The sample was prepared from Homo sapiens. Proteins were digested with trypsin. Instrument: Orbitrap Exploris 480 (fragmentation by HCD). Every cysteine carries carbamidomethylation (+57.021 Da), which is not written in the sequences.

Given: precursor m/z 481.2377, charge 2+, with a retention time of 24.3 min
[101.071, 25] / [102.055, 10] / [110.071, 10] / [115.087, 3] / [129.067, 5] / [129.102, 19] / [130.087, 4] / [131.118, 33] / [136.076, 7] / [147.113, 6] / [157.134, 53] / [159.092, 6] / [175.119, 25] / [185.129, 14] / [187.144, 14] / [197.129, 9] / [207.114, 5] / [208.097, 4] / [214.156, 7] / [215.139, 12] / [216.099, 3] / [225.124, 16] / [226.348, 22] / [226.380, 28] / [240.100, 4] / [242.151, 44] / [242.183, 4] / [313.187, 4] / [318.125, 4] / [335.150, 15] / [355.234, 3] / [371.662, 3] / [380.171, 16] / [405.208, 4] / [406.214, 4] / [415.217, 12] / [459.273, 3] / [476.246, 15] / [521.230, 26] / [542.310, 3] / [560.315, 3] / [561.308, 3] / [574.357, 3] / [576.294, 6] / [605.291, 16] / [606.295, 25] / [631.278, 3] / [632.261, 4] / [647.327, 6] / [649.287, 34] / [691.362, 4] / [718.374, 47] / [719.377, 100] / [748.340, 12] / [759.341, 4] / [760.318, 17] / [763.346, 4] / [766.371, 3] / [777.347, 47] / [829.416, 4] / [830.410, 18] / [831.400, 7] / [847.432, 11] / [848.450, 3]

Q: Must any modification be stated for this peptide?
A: No, nothing to report.

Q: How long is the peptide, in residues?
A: 7 amino acid residues.

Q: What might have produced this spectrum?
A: ALQQWCR
Est. probability: 0.99

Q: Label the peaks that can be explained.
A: 157.13 a2 | 777.35 y5 | 649.29 y4 | 521.23 y3 | 101.07 Q immonium | 175.12 y1 | 760.32 y5-17 | 335.15 y2 | 185.13 b2 | 159.09 W immonium | 318.13 y2-17 | 313.19 b3 | 632.26 y4-17 | 631.28 y4-18

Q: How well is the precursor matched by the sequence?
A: The m/z should be 481.2373 in theory, so the error is +0.9 ppm.

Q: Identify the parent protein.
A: MICAL-like protein 2 (MICALL2, Q8IY33), residues 6 to 12.

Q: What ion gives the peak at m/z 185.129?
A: Assignment for m/z 185.129: b2, i.e. the first 2 residues (AL), charge 1+.